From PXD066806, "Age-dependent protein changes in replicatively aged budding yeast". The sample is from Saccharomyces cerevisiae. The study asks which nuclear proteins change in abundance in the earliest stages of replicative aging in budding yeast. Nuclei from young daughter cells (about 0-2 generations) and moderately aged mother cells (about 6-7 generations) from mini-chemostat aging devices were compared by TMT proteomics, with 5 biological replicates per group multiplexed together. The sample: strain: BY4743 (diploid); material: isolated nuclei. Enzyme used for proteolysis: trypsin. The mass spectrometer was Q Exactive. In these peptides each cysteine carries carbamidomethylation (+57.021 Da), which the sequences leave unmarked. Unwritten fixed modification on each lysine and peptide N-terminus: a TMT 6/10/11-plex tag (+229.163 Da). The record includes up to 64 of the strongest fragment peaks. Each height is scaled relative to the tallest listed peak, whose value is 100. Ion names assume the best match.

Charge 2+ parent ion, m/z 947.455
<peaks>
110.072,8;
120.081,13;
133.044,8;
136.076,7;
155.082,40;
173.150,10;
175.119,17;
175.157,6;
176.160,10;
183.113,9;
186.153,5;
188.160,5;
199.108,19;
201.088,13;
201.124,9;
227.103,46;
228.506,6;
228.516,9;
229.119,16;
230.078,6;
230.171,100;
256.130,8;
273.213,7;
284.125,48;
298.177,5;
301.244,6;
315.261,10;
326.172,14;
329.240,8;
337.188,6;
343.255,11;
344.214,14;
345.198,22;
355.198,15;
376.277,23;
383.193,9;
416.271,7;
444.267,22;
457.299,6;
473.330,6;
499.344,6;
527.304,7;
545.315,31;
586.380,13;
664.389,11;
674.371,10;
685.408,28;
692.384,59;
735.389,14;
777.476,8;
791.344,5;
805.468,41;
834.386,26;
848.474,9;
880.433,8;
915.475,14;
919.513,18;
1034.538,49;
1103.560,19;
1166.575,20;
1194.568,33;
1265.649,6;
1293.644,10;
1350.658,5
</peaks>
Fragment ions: 345.20: b1 +D, 444.27: b2 +V, 545.32: b3 +T, 692.38: b4 +F, 805.47: b5 +L, 919.51: b6 +N, 1034.54: b7 +D, 1194.57: b8 +C, 1293.64: b9 +V, 1350.66: b10 +G, 201.09: y2-H2O, 527.30: b3-H2O, 674.37: b4-H2O, 416.27: a2, 664.39: a4, 777.48: a5, 1166.58: a8, 1265.65: a9, 284.13: internal GPE, 326.17: internal PEV, 383.19: internal VGPE, 120.08: immonium F, 133.04: immonium C(cam), 230.17: cleaved tag
Candidate: DVTFLNDCVGPEVEA 99%
Bonds covered: 10 of 14
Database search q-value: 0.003
Species: Saccharomyces cerevisiae
Residues whose order the peaks leave open: P11-A15